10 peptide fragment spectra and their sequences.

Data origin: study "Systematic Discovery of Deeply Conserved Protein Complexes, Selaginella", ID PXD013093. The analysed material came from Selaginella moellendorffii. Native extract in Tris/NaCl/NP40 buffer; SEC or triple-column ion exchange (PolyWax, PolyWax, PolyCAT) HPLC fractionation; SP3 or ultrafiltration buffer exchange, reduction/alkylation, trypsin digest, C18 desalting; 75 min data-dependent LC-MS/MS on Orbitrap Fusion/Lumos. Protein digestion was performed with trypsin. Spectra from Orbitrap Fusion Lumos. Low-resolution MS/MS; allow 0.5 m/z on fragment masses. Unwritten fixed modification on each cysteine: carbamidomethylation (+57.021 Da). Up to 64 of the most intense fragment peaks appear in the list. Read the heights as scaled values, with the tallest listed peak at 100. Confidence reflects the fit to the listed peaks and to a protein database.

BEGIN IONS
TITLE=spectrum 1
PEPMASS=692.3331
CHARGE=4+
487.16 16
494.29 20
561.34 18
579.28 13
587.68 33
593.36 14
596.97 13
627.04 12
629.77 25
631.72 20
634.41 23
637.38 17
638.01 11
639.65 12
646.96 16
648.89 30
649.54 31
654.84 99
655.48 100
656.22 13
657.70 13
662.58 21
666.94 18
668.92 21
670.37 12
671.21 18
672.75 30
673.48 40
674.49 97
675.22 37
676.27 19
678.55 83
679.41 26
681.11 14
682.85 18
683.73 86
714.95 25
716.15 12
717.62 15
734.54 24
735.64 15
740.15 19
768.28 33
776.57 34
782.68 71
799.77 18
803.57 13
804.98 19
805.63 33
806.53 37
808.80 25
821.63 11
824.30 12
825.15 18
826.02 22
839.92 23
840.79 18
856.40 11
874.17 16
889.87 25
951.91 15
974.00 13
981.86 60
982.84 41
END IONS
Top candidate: SYGDPTLAPSENGPLFVDEDHPRPR (prob. 90%)
Elemental formula: C121H180N34O41; Monoisotopic mass: 2765.3045 Da; Bond coverage: 5 of 24
Identified fragments: 662.58 y5; 768.28 y13²⁺; 825.15 y14²⁺; 981.86 y17²⁺; 654.84 y17³⁺; 678.55 y18³⁺

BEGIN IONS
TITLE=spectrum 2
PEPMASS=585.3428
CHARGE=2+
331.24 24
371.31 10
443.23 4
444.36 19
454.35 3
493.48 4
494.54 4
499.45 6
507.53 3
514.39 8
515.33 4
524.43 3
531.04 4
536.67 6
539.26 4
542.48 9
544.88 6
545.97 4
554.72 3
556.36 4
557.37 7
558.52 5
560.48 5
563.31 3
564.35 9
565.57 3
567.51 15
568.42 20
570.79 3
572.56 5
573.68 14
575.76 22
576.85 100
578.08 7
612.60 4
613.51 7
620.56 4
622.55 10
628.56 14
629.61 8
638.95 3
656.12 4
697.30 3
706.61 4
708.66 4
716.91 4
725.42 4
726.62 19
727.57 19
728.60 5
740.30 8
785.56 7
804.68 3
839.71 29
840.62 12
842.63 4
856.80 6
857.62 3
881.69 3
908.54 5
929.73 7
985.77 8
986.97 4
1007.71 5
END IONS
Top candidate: IAEEVAIIPSK (prob. 99%)
Elemental formula: C53H92N12O17; Monoisotopic mass: 1168.6703 Da; Bond coverage: 7 of 10
Identified fragments: 331.24 y3; 444.36 y4; 628.56 y6; 856.80 y8; 985.77 y9; 443.23 b4; 542.48 b5; 613.51 b6; 726.62 b7; 839.71 b8; 524.43 b5-H2O; 708.66 b7-H2O; 629.61 y6 M+1; 840.62 b8 M+1; 857.62 y8 M+1; 986.97 y9 M+1

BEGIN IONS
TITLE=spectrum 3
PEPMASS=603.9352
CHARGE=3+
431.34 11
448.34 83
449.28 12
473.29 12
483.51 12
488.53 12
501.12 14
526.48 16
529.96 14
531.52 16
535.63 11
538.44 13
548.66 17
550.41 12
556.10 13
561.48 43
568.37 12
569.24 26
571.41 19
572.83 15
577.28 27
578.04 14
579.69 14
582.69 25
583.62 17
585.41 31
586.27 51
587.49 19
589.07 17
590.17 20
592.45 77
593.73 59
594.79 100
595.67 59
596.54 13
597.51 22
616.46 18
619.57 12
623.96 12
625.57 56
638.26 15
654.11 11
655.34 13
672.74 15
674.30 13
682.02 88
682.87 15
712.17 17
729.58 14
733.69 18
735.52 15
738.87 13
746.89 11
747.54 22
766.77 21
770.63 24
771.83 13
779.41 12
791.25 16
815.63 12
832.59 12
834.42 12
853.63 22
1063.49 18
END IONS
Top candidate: HM(+15.99)TAYDVDNWLGTDR (prob. 98%)
Elemental formula: C77H112N22O27S; Monoisotopic mass: 1808.7788 Da; Bond coverage: 5 of 14
Identified fragments: 448.34 y4; 561.48 y5; 747.54 y6; 538.44 y9²⁺; 735.52 b6; 834.42 b7; 1063.49 b9; 625.57 b10²⁺; 682.02 b11²⁺; 431.34 y7²⁺ or y4-NH3; 449.28 y4 M+1

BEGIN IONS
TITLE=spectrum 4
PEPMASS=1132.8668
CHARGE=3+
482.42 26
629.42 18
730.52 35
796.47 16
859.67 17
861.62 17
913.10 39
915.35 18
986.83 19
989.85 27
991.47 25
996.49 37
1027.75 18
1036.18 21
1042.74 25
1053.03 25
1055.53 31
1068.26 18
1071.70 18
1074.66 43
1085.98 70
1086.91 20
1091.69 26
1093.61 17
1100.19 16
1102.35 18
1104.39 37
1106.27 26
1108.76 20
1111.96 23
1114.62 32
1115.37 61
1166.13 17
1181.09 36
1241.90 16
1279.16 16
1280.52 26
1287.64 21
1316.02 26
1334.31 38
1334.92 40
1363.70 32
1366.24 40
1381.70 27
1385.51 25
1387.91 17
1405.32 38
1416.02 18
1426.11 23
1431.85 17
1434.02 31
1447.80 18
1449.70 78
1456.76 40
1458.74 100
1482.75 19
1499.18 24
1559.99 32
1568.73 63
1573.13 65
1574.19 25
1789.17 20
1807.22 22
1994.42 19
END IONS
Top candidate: AALVADEIASHAEFFSFGTNDLTQMTFGYSR (prob. 90%)
Elemental formula: C152H222N38O49S; Monoisotopic mass: 3395.5769 Da; Bond coverage: 10 of 30
Identified fragments: 482.42 y4; 629.42 y5; 730.52 y6; 861.62 y7; 989.85 y8; 913.10 y16²⁺; 986.83 y17²⁺; 991.47 y26³⁺; 1085.98 y29³⁺; 1426.11 b14; 1573.13 b15; 1807.22 b17; 1334.31 b25²⁺; 1416.02 y12-NH3; 1789.17 b17-H2O; 1574.19 b15 M+1

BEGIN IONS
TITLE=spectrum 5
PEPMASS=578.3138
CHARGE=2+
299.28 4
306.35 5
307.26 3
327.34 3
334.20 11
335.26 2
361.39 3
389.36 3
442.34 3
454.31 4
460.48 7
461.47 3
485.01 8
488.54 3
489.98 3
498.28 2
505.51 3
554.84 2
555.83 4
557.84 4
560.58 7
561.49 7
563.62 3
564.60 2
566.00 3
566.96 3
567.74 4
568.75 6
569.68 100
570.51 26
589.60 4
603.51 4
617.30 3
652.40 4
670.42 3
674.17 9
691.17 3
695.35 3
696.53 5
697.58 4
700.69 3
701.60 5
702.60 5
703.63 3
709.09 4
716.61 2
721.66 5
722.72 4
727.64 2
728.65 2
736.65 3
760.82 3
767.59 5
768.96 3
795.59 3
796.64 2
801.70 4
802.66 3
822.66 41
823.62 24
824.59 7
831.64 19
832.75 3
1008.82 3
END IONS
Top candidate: FWTNFVITK (prob. 90%)
Elemental formula: C58H82N12O13; Monoisotopic mass: 1154.6124 Da; Bond coverage: 5 of 8
Identified fragments: 460.48 y4; 721.66 y6; 822.66 y7; 1008.82 y8; 334.20 b2; 696.53 b5; 795.59 b6; 589.60 y5-H2O; 306.35 a2; 569.68 precursor-H2O²⁺; 461.47 y4 M+1; 823.62 y7 M+1

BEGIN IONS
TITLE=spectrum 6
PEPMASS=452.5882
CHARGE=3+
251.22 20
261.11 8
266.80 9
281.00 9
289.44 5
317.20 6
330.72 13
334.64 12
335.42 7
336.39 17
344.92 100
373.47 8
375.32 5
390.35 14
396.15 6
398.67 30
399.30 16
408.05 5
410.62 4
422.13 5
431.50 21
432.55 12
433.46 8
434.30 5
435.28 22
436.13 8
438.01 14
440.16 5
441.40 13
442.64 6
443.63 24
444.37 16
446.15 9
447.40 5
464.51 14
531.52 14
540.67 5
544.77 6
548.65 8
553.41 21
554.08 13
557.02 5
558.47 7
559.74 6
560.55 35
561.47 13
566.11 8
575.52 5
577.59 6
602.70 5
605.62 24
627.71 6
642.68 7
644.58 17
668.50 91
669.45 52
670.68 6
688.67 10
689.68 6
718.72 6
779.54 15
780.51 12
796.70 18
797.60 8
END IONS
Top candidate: IHPVLQGM(+15.99)FGLK (prob. 99%)
Elemental formula: C63H102N16O15S; Monoisotopic mass: 1354.7431 Da; Bond coverage: 6 of 11
Identified fragments: 464.51 y4; 668.50 y6; 796.70 y7; 398.67 y7²⁺; 553.41 y10²⁺; 251.22 b2; 560.55 b5; 281.00 b5²⁺; 688.67 b6; 344.92 b6²⁺; 373.47 b7²⁺; 605.62 b11²⁺; 438.01 b8-H2O²⁺; 561.47 b5 M+1; 669.45 y6 M+1; 797.60 y7 M+1

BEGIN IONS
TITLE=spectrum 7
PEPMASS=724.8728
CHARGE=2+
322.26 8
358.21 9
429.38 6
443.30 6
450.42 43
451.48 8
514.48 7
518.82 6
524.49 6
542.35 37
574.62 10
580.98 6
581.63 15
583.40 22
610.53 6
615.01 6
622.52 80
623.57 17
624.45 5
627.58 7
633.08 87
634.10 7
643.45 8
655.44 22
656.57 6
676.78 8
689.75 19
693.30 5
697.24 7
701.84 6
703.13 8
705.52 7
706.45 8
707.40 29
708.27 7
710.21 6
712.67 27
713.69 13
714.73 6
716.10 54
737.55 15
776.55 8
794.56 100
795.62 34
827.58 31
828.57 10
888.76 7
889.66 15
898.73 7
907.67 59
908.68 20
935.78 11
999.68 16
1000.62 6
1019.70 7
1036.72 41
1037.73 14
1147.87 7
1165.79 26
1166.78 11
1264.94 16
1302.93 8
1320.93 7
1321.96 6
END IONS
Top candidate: AIVEEIGDGDFRK (prob. 99%)
Elemental formula: C63H101N17O22; Monoisotopic mass: 1447.7307 Da; Bond coverage: 10 of 12
Identified fragments: 450.42 y3; 622.52 y5; 737.55 y6; 794.56 y7; 907.67 y8; 1036.72 y9; 1165.79 y10; 583.40 y10²⁺; 1264.94 y11; 633.08 y11²⁺; 689.75 y12²⁺; 542.35 b5; 655.44 b6; 712.67 b7; 827.58 b8; 999.68 b10; 1302.93 b12; 776.55 y7-H2O; 889.66 y8-H2O; 1019.70 y9-NH3; 574.62 y10-H2O²⁺; 524.49 b5-H2O; 514.48 a5; 627.58 a6; 716.10 precursor-H2O²⁺; 451.48 y3 M+1; 623.57 y5 M+1; 656.57 b6 M+1; 713.69 b7 M+1; 795.62 y7 M+1; 828.57 b8 M+1; 908.68 y8 M+1; 1000.62 b10 M+1; 1037.73 y9 M+1; 1166.78 y10 M+1

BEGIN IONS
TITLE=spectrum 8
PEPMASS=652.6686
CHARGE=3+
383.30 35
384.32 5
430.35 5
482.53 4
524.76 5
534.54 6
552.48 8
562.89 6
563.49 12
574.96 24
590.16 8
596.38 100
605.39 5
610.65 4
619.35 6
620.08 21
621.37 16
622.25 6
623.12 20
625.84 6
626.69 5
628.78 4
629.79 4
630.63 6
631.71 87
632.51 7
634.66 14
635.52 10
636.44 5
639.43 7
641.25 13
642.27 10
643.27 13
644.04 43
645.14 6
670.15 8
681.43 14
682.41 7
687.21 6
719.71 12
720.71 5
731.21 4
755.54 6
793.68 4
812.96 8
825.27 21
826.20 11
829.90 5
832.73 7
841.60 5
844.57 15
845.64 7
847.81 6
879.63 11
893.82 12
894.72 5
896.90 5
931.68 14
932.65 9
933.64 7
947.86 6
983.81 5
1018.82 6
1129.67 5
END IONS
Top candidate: VAHM(+15.99)EKPEADLTWVSVK (prob. 90%)
Elemental formula: C87H138N22O27S; Monoisotopic mass: 1954.9822 Da; Bond coverage: 6 of 16
Identified fragments: 623.12 y11²⁺; 825.27 y14²⁺; 893.82 y15²⁺; 596.38 y15³⁺; 562.89 b10²⁺; 619.35 b11²⁺; 670.15 b12²⁺

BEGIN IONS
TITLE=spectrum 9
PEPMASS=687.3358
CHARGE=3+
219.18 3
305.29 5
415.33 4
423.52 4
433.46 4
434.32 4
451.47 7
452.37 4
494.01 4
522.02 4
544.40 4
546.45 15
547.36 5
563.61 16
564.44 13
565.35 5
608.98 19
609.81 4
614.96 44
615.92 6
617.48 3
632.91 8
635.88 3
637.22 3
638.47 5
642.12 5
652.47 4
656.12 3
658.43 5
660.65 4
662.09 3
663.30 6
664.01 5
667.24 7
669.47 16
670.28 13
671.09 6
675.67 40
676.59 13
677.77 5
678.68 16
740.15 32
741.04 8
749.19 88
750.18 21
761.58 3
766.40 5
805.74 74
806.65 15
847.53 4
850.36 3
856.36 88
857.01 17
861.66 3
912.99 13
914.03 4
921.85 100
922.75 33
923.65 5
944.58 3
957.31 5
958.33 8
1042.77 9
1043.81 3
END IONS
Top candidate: FAMTIEPNNPALNSHFEK (prob. 99%)
Elemental formula: C92H138N24O28S; Monoisotopic mass: 2058.9833 Da; Bond coverage: 7 of 17
Identified fragments: 761.58 y6; 1042.77 y9; 522.02 y9²⁺; 749.19 y13²⁺; 805.74 y14²⁺; 856.36 y15²⁺; 921.85 y16²⁺; 614.96 y16³⁺; 957.31 y17²⁺; 219.18 b2; 451.47 b4; 740.15 y13-H2O²⁺; 608.98 y16-H2O³⁺; 433.46 b4-H2O; 546.45 b5-H2O; 675.67 y12-H2O²⁺ or b6-H2O; 547.36 b5-H2O M+1; 1043.81 y9 M+1

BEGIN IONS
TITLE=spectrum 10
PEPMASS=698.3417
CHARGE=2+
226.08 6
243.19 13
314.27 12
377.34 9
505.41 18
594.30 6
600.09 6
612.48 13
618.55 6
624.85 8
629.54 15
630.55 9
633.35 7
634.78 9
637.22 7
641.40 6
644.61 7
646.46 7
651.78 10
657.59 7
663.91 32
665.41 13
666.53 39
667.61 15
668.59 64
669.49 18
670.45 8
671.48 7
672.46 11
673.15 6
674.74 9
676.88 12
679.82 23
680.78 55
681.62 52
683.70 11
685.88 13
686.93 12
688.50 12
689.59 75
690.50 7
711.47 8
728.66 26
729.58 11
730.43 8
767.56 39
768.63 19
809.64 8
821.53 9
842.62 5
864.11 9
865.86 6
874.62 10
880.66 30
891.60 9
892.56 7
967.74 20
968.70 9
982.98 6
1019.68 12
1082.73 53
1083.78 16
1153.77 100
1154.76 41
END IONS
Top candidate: NQADSLVYQTEK (prob. 99%)
Elemental formula: C59H94N16O23; Monoisotopic mass: 1394.6678 Da; Bond coverage: 8 of 11
Identified fragments: 377.34 y3; 505.41 y4; 668.59 y5; 767.56 y6; 880.66 y7; 967.74 y8; 1082.73 y9; 1153.77 y10; 243.19 b2; 314.27 b3; 629.54 b6; 728.66 b7; 891.60 b8; 1019.68 b9; 612.48 b6-NH3; 711.47 b7-NH3; 874.62 b8-NH3; 689.59 precursor-H2O²⁺; 669.49 y5 M+1; 729.58 b7 M+1; 768.63 y6 M+1; 892.56 b8 M+1; 968.70 y8 M+1; 1083.78 y9 M+1; 1154.76 y10 M+1